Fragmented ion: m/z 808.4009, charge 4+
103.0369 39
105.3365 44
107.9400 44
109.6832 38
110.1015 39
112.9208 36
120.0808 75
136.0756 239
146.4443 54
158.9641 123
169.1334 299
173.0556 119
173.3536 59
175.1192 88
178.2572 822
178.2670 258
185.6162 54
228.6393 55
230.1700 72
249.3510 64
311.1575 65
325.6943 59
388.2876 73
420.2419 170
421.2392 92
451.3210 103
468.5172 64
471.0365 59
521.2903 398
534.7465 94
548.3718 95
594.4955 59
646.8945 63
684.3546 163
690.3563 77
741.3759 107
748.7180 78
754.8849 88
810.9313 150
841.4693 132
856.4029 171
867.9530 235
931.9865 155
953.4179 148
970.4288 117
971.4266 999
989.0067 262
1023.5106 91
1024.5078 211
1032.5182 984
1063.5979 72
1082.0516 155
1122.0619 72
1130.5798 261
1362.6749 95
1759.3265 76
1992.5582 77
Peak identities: {"175.1192": "y1", "841.4693": "y6", "421.2392": "y6^2", "690.3563": "y10^2", "810.9313": "y12^2", "867.9530": "y13^2", "931.9865": "y14^2", "989.0067": "y15^2", "1032.5182": "y16^2", "1082.0516": "y17^2", "1130.5798": "y18^2", "420.2419": "b1", "521.2903": "b2", "684.3546": "b3", "741.3759": "b4", "856.4029": "b5", "971.4266": "b6", "1362.6749": "y10-NH3", "1023.5106": "y16-H2O^2", "1122.0619": "y18-NH3^2", "953.4179": "b6-H2O", "173.0556": "internal GD", "120.0808": "Imm-F", "136.0756": "Imm-Y"}
Interpretation: [TMTpro]-DTYGDDPVSNQNIQYFLDRFYLSR (0.99)
Modified residues: a TMTpro tag on the N-terminus; Chemical formula: C139[13C]7H213N35[15N]2O46; Precursor error: +3.2 ppm; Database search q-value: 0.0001; Source protein: [Pyruvate dehydrogenase (acetyl-transferring)] kinase isozyme 2, mitochondrial (Pdk2, Q9JK42); Neutral mass: 3229.574 Da; Order not fixed by the main ion series: I13-Q14, Y15-D18, R19-S23

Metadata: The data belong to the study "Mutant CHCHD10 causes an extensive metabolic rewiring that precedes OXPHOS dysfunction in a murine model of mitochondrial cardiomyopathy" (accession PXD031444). Sample organism: Mus musculus. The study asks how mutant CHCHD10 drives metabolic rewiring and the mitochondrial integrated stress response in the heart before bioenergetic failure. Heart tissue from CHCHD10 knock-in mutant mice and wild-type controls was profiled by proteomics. Conditions of this sample: material: heart. Protein cleavage by trypsin. The spectra come from Orbitrap Fusion Lumos, and fragmentation was by HCD.